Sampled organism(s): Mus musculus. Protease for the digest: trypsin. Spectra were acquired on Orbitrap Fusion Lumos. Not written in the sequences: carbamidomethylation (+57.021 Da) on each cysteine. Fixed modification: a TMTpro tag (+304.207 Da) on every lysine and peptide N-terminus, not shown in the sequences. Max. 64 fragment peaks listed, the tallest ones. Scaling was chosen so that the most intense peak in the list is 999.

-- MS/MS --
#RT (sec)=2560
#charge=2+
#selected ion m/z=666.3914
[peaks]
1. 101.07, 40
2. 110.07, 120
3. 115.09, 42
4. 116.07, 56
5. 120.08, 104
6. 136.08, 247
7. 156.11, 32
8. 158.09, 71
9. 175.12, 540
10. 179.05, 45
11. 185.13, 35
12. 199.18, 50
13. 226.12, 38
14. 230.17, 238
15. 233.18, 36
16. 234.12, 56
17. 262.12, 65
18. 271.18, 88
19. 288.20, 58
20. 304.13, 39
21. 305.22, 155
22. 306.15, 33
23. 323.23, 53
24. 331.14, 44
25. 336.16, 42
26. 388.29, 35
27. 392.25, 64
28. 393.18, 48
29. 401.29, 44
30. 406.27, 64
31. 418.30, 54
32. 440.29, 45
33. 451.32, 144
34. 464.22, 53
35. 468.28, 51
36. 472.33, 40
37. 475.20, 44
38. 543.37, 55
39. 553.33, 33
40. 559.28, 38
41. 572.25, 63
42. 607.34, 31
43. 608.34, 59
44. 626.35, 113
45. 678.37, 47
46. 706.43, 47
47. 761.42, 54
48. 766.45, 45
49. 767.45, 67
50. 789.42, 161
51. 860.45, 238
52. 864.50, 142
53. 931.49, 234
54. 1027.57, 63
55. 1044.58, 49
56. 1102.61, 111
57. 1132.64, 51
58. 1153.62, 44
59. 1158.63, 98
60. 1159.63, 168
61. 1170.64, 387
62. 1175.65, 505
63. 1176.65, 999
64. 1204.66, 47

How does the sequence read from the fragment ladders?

The neutral mass of the precursor (m/z 666.3914, 2+) is 1330.768 Da.

The y ions, taken from the C-terminus, build up from water plus a proton (19.018):
y1 175.12: +156.10 = R
y2 288.20: +113.08 = L/I
y3 401.29: +113.09 = L/I
y4 472.33: +71.04 = A
y5 543.37: +71.04 = A
y6 706.43: +163.06 = Y
y8 864.50: +158.07 = a gap that fits A + S, or G + T (order open)
Delta (MH+ - last y): 467.28 = Y with the terminal +304.21

The b ions, taken from the N-terminus, build up from a proton (1.007):
b1 468.28: +467.27 = Y with the terminal +304.21
b3 626.35: +158.07 = a gap that fits A + S, or G + T (order open)
b4 789.42: +163.07 = Y
b5 860.45: +71.03 = A
b6 931.49: +71.04 = A
b7 1044.58: +113.09 = L/I
Step from the final b ion to the whole peptide (MH+ - H2O): 269.18 = a gap that fits L/I + R (order open)

The steps fix Y(158.07 Da)YAALLR, where a mass stands for residues that they leave open. L = Leu or Ile.

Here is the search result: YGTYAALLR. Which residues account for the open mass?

- GT: calculated 158.069, observed 158.07
The whole peptide comes to 1330.757 Da, against 1330.768 measured.

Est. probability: 0.99
Fragment annotation: 136.08 imm. Y; 158.09 y1-NH3; 175.12 y1; 271.18 y2-NH3; 288.20 y2; 305.22 cleaved tag; 306.15 internal YAA; 336.16 internal TYA; 393.18 internal GTYA; 401.29 y3; 440.29 a1; 468.28 b1; 472.33 y4; 543.37 y5; 608.34 b3-H2O; 626.35 b3; 706.43 y6; 761.42 a4; 789.42 b4; 860.45 b5; 864.50 y8; 931.49 b6; 1044.58 b7